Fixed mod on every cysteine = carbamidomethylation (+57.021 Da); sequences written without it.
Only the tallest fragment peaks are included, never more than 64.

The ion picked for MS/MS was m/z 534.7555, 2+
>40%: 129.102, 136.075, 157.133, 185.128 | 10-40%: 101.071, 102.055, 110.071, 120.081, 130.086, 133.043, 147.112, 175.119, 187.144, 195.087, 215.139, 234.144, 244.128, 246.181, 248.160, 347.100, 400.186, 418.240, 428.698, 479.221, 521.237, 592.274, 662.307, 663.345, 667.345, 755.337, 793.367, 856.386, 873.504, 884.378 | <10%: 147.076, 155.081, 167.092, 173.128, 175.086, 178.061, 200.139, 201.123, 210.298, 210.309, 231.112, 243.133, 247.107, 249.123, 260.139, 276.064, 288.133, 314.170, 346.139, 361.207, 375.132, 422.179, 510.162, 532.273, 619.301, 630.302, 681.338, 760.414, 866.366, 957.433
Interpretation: ALEYACDVK, probability 99%
Error: +0.7 ppm
Explained intensity: 49%
Backbone bonds with an ion: 7 of 8
Measured neutral mass: 1067.496 Da
Order not shown by the fragments: A1-L2
Annotated peaks:
m/z 102.055: immonium E
m/z 129.102: y1-H2O
m/z 130.086: y1-NH3
m/z 133.043: immonium C(cam)
m/z 136.075: immonium Y
m/z 147.112: y1
m/z 157.133: a2
m/z 185.128: b2
m/z 246.181: y2
m/z 314.170: b3
m/z 347.100: int(ACD)
m/z 361.207: y3
m/z 375.132: int(CDV)
m/z 510.162: int(YACD)
m/z 521.237: y4
m/z 592.274: y5
m/z 755.337: y6
m/z 866.366: y7-H2O
m/z 884.378: y7

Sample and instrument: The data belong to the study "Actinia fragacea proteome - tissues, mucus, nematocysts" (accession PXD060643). The material is from Actinia fragacea. Sample details: material: nematocysts; extract: SDT buffer protein extract, trypsin digest. Cleavage enzyme: trypsin. MS instrument: Q Exactive HF.